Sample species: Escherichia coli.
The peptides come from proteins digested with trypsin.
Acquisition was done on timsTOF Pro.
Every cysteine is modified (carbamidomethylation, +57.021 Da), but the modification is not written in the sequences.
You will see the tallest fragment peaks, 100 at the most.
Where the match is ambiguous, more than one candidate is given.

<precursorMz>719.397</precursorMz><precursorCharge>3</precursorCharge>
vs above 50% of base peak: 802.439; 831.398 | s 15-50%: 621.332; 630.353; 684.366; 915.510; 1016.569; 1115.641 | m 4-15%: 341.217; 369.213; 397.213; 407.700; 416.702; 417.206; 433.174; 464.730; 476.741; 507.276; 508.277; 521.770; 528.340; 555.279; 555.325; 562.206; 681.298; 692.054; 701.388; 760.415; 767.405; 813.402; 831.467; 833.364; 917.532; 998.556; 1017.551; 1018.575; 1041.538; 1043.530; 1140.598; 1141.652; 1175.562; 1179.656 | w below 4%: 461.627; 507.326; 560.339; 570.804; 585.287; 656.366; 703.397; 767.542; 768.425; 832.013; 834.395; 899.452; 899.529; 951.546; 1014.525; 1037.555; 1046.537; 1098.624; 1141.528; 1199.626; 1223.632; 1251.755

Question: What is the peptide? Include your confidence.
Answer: RLEGVEM(ox)PLVTLTAAEALAR
Reliability: almost certain, 99%
Close rivals: none close

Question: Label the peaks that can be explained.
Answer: 802.439 y8, 831.398 b7, 1115.641 y11, 1016.569 y10, 915.510 y9, 684.366 b6, 630.353 y6, 621.332 b11++, 1041.538 b9, 701.388 y7, 998.556 y10-H2O, 555.325 b5, 1140.598 b10, 433.174 GVEM(ox) internal, 767.405 b7-CH4SO, 464.730 b8++, 570.804 b10++, 1223.632 b11-H2O, 1098.624 y11-NH3, 656.366 a6

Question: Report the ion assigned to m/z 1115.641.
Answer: The peak at m/z 1115.641 is y11: the last 11 residues (VTLTAAEALAR), charge 1+.

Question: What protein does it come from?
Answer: Uncharacterized protein YhfG (yhfG, P0ADX6), residues 26 to 45.

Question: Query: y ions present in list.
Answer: y6, y7, y8, y9, y10 and y11.

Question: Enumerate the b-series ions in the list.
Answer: b5, b6, b7, b8, b9, b10 and b11.